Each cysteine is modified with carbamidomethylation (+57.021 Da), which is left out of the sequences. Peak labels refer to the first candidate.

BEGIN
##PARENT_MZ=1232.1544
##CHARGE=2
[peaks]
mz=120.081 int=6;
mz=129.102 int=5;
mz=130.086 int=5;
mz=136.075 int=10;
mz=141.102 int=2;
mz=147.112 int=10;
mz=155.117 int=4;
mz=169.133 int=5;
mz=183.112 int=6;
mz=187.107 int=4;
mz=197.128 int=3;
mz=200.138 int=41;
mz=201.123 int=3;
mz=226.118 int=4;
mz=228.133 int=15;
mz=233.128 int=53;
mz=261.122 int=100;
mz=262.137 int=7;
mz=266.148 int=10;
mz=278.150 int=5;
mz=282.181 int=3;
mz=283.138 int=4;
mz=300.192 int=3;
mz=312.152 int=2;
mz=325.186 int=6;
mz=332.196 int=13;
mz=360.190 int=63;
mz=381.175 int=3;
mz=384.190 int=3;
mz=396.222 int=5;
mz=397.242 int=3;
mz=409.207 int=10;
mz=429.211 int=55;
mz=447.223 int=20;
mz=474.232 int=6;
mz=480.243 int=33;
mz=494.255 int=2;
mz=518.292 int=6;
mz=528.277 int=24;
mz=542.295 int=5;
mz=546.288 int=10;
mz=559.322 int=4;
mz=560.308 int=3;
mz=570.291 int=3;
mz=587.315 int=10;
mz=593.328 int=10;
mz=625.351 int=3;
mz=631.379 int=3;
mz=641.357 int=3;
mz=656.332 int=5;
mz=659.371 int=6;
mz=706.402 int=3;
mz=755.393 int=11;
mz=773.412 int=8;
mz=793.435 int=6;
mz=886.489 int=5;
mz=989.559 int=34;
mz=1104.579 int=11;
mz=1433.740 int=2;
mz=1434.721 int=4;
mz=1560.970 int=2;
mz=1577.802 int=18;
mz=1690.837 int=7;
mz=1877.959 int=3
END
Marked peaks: immonium F (120.081), y1-H2O (129.102), y1-NH3 (130.086), immonium Y (136.075), y1 (147.112), a2 (200.138), b2 (228.133), y2 (262.137), internal-SVL-H2O (282.181), internal-SVL (300.192), internal-VDP (312.152), b3 (325.186), internal-IAF (332.196), internal-PYV (360.190), internal-PVSL (397.242), y3 (409.207), internal-PYVS (447.223), y4 (480.243), internal-PYVSV (546.288), a5 (559.322), b5-NH3 (570.291), b5 (587.315), y5 (593.328), b6-H2O (656.332), internal-PYVSVL (659.371), y6 (706.402), b7-H2O (755.393), b7 (773.412), y7 (793.435), b8 (886.489), y9 (989.559), y10 (1104.579), y13 (1433.740), y15 (1577.802)
Proposed peptide: NIPYVSVLGSTEVDPVSLIAFDK, almost certain, 99%
Modified residues: none; Formula: C113H179N25O36; Theoretical neutral mass: 2462.2945 Da; Error: -0.1 ppm; Share of listed intensity explained: 54%; Backbone bonds with an ion: 15 of 22; Neutral mass: 2462.294 Da

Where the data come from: Proteolysis: trypsin. For these measurements the instrument was Q Exactive. Peaks come from MaxQuant's processed lists, in which most multiply charged fragments are given as 1+.